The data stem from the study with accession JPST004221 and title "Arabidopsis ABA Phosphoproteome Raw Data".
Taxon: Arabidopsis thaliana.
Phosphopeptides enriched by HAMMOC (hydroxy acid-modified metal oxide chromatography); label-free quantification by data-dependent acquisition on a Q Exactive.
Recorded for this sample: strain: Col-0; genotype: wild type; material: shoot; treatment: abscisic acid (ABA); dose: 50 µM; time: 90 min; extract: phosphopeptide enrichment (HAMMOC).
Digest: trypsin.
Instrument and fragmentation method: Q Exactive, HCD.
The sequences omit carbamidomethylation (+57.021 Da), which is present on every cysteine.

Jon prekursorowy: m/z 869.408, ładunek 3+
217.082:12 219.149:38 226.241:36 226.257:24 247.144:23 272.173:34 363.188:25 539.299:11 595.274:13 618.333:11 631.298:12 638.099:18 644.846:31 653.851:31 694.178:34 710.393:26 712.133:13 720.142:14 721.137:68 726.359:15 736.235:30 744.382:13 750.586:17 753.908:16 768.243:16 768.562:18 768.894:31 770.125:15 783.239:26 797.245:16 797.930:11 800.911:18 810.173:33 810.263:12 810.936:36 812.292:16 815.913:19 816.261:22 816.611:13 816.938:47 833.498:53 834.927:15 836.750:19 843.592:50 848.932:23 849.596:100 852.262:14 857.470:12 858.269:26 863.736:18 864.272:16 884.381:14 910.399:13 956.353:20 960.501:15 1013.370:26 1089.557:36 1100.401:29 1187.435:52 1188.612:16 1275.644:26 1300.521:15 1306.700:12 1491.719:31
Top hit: FVIKAS(+79.97)LCCEDRSDLLPDM(+15.99)IK
Probability: 0.55
Explained peaks: 960.501 [y8]; 884.381 [y14^2+]; 247.144 [b2]; 726.359 [b6]; 219.149 [a2]; 836.750 [precursor-H3PO4^3+]; 863.736 [precursor-NH3^3+]